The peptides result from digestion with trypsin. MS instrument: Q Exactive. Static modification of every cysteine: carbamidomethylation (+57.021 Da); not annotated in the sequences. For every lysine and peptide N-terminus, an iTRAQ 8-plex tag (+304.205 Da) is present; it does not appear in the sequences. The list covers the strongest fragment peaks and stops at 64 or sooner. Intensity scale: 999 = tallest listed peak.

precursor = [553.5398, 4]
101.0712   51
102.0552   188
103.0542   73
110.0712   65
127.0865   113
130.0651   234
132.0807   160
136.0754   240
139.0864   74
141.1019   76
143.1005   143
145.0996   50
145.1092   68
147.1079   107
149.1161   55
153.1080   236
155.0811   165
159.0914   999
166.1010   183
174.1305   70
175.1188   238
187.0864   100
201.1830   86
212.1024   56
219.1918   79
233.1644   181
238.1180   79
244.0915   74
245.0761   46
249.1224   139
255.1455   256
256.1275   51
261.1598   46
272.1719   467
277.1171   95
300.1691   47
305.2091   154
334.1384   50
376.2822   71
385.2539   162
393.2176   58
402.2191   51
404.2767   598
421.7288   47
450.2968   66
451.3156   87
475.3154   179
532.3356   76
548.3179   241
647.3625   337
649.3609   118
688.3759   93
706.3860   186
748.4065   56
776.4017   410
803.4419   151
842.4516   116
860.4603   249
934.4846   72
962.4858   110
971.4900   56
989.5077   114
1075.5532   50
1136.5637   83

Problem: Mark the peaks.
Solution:
  159.0914 W immonium
  404.2767 b1
  272.1719 y2
  776.4017 b5
  647.3625 b4
  255.1455 y2-NH3
  860.4603 y8
  548.3179 y4
  136.0754 Y immonium
  175.1188 y1
  102.0552 E immonium
  706.3860 y6
  233.1644 LF-CO internal
  475.3154 b2
  155.0811 GP internal
  385.2539 y3
  305.2091 intact tag
  803.4419 y7
  249.1224 FE-CO internal
  649.3609 y5
  842.4516 y8-H2O
  989.5077 y9
  127.0865 GP-CO internal
  962.4858 b6
  277.1171 FE internal
  688.3759 y6-H2O
  1136.5637 y10
  238.1180 PGT-H2O internal
  532.3356 b3
  244.0915 AGD internal
  934.4846 a6
  376.2822 a1
  393.2176 y7-H2O^2
  212.1024 GPG internal
  971.4900 y9-H2O
  748.4065 a5
  402.2191 y7^2
  256.1275 PGT internal
  1075.5532 b7
  334.1384 FEG internal
  421.7288 y8-H2O^2
  300.1691 WL internal
  261.1598 LF internal
  245.0761 DE internal

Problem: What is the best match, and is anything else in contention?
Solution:
1) VAGDEWLFEGPGTYIPR [99%]

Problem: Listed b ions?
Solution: b1, b2, b3, b4, b5, b6 and b7.

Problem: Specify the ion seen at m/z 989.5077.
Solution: At m/z 989.5077 the ion is y9, which denotes the last 9 residues (EGPGTYIPR), charge 1+.

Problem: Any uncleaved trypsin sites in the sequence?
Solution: No missed cleavages.

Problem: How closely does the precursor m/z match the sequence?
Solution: The error is -0.6 ppm, given a calculated m/z of 553.5401.